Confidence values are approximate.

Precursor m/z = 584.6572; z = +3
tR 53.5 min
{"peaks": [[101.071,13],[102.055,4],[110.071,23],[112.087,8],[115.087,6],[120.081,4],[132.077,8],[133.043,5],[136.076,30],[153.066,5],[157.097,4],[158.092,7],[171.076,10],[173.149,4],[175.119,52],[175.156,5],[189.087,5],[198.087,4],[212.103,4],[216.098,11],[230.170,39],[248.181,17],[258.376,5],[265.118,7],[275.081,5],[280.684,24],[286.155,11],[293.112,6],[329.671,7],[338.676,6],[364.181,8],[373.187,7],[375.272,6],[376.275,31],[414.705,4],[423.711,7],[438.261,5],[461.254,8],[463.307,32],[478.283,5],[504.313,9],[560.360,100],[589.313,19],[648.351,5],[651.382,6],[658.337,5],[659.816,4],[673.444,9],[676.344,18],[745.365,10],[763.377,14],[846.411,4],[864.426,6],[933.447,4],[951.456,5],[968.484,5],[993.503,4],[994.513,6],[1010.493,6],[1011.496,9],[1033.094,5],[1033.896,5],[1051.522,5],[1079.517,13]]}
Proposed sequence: [TMT6plex]-SGSQSSTSQLPSK[TMT6plex]
Posterior probability: 0.99
Runners-up: n/a
Calculated monoisotopic mass: 1750.9467 Da
Error: +1.8 ppm
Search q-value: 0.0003
Protein match: CDKN2A-interacting protein (Cdkn2aip, Q8BI72)
Species: Mus musculus
Order not shown by the fragments: S1-S3
Peak identities:
101.071 immonium Q
171.076 int ST-H2O
189.087 int ST
198.087 int SQ-H2O
216.098 int SQ
230.170 cleaved tag
280.684 y3^2
376.275 y1
461.254 b3
463.307 y2
560.360 y3
589.313 b4
648.351 a5
658.337 b5-H2O
673.444 y4
676.344 b5
745.365 b6-H2O
763.377 b6
846.411 b7-H2O
864.426 b7
933.447 b8-H2O
951.456 b8
1051.522 a9
1079.517 b9

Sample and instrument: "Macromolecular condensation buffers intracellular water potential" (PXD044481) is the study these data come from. Sample: Mus musculus. Recorded for this sample: material: primary lung fibroblasts; tmt channels: control, hypoosmotic, hyperosmotic, low temperature, high temperature (duplicates) mixed in one run. Digestion of the proteins employed trypsin. Measured on Q Exactive (HCD).